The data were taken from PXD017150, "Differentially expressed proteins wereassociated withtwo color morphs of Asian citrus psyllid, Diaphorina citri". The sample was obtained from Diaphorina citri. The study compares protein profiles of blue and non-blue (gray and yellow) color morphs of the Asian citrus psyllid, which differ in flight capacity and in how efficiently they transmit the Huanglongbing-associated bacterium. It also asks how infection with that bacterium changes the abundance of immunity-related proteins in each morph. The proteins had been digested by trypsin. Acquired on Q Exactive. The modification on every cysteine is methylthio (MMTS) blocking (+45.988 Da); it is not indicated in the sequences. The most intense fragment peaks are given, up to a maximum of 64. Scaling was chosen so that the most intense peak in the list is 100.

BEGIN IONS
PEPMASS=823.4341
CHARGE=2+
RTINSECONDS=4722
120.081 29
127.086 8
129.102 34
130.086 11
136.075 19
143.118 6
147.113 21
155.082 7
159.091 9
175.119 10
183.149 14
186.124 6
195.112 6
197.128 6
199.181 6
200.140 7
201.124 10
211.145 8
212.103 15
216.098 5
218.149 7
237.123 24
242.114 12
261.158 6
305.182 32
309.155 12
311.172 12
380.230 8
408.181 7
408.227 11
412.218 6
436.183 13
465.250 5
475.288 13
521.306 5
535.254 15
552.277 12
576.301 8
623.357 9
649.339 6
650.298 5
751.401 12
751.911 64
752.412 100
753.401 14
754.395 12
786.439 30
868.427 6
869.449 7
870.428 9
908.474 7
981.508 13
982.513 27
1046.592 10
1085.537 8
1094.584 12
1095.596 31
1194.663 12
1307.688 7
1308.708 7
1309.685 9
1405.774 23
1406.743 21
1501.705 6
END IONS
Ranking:
#1 SGPPNVLLDMFGISAK (99%)
Modifications: none
Formula: C74H120N18O22S
Matched intensity: 35%
Bond coverage: 11 of 15
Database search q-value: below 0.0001
Measured neutral mass: 1644.854 Da
Peak identities:
m/z 147.113: y1
m/z 218.149: y2
m/z 305.182: y3
m/z 475.288: y5
m/z 753.401: y7
m/z 868.427: y8
m/z 981.508: y9
m/z 1094.584: y10
m/z 1307.688: y12
m/z 751.401: y14²⁺
m/z 242.114: b3
m/z 552.277: b6
m/z 129.102: y1-H2O
m/z 130.086: y1-NH3
m/z 200.140: y2-H2O
m/z 201.124: y2-NH3
m/z 436.183: b5-NH3
m/z 535.254: b6-NH3
m/z 309.155: internal-PPN
m/z 311.172: internal-PNV
m/z 408.227: internal-PPNV
m/z 521.306: internal-PPNVL
m/z 120.081: immonium F